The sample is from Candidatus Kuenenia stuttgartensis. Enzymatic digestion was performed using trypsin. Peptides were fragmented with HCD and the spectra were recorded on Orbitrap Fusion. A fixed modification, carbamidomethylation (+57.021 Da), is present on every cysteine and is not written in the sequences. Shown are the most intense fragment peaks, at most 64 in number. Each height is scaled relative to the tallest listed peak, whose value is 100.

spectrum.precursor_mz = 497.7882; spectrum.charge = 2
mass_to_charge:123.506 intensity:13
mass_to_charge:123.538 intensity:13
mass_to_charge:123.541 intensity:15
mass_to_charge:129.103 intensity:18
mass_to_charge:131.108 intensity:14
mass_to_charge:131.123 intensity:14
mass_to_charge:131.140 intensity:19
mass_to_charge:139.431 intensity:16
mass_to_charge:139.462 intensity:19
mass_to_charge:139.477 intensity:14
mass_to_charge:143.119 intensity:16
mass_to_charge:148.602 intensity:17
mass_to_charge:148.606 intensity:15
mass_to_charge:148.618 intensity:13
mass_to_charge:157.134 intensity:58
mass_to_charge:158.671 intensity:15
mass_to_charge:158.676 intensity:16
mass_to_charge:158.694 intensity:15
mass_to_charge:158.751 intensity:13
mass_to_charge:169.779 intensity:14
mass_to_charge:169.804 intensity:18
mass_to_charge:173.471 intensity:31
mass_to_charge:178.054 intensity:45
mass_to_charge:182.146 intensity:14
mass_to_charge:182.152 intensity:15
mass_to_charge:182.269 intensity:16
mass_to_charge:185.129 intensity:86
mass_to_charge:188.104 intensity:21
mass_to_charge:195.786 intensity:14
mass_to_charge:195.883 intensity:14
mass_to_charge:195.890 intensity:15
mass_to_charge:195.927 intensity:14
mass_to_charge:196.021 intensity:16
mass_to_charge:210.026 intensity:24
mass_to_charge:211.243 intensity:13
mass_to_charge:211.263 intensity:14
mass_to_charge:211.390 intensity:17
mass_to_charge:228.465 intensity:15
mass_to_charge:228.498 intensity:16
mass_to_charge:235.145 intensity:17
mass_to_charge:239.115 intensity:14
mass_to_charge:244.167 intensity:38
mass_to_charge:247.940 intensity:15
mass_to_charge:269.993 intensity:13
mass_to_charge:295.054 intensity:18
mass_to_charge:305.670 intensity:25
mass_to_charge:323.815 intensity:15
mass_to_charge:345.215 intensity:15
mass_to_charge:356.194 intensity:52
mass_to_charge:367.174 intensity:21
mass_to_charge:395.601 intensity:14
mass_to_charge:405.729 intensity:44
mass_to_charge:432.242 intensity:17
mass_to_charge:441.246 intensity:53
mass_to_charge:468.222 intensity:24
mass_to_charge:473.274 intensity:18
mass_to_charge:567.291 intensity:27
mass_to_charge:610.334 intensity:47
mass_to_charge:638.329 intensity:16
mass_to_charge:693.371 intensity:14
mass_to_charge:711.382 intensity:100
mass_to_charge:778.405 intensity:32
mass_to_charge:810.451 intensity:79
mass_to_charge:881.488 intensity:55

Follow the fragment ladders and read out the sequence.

The precursor sits at m/z 497.7882 with charge 2+, so the neutral mass is 993.562 Da.

Reading from the C-terminal end, the y series starts at water plus a proton (19.018):
y2 244.167: +225.149 = a gap that may be K + P (this step gives no order)
y3 345.215: +101.048 = T
y4 473.274: +128.059 = Q
y5 610.334: +137.060 = H
y6 711.382: +101.048 = T
y7 810.451: +99.069 = V
y8 881.488: +71.037 = A
From the final y ion to the whole peptide (MH+): 113.08 = L/I

Combined: LAVTHQT(225.149 Da). These steps give only the mass of each gap. L is written for L/I.

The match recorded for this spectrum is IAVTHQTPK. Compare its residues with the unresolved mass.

Gap 225.149 -> PK (225.148)
Peptide mass: 993.561 Da (calculated).

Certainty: high
Peak identities: 129.103 [y1-H2O], 157.134 [a2], 185.129 [b2], 239.115 [internal-TH], 244.167 [y2], 305.670 [y5^2+], 345.215 [y3], 356.194 [y6^2+], 367.174 [internal-THQ], 405.729 [y7^2+], 432.242 [y8-H2O^2+], 441.246 [y8^2+], 468.222 [internal-THQT], 473.274 [y4], 610.334 [y5], 693.371 [y6-H2O], 711.382 [y6], 810.451 [y7], 881.488 [y8]